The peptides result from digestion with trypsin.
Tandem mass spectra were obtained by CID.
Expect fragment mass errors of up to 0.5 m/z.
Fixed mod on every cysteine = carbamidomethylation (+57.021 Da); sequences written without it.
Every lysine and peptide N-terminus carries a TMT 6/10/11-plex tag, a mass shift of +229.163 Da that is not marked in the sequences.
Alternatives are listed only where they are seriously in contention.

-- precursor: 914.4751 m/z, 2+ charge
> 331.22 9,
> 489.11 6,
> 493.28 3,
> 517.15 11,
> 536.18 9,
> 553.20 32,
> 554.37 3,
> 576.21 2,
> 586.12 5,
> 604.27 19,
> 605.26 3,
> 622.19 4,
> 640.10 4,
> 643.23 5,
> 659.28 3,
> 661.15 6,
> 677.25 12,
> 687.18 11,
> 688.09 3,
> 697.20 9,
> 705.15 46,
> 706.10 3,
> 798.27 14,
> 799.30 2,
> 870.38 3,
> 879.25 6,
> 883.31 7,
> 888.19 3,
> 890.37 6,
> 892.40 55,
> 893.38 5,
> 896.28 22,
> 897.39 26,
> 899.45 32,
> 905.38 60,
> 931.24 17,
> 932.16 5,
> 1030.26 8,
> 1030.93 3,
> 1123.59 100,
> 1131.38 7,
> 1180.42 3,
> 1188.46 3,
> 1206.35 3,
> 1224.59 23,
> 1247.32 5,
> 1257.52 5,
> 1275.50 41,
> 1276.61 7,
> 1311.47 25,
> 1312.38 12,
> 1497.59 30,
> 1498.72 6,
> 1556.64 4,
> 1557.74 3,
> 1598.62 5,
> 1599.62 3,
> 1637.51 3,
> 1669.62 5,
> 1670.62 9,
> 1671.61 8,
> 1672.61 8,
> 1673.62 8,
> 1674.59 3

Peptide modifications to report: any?
Modifications to report: none.

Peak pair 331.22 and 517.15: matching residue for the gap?
Here the gap is 185.93, a match for tryptophan (W) with its residue mass of 186.08.

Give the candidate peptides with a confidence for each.
#1 TWSTPEVTGSPPSPR (prob. 99%)

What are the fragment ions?
553.20 is y5, 640.10 is y6, 697.20 is y7, 798.27 is y8, 897.39 is y9, 1123.59 is y11, 1224.59 is y12, 1311.47 is y13, 1497.59 is y14, 331.22 is b1, 517.15 is b2, 604.27 is b3, 705.15 is b4, 931.24 is b6, 1131.38 is b8, 1188.46 is b9, 1275.50 is b10, 1556.64 is b13, 536.18 is y5-NH3, 622.19 is y6-H2O, 879.25 is y9-H2O, 586.12 is b3-H2O, 687.18 is b4-H2O, 1257.52 is b10-H2O, 489.11 is a2, 576.21 is a3, 677.25 is a4, 905.38 is prec-H2O^2, 554.37 is y5 13C, 605.26 is b3 13C, 688.09 is b4-H2O 13C, 706.10 is b4 13C, 799.30 is y8 13C, 932.16 is b6 13C, 1276.61 is b10 13C, 1312.38 is y13 13C, 1498.72 is y14 13C, 1557.74 is b13 13C

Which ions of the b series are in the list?
b1, b2, b3, b4, b6, b8, b9, b10 and b13.

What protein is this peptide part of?
Rab9 effector protein with kelch motifs (Rabepk, Q8VCH5), residues 133 to 147.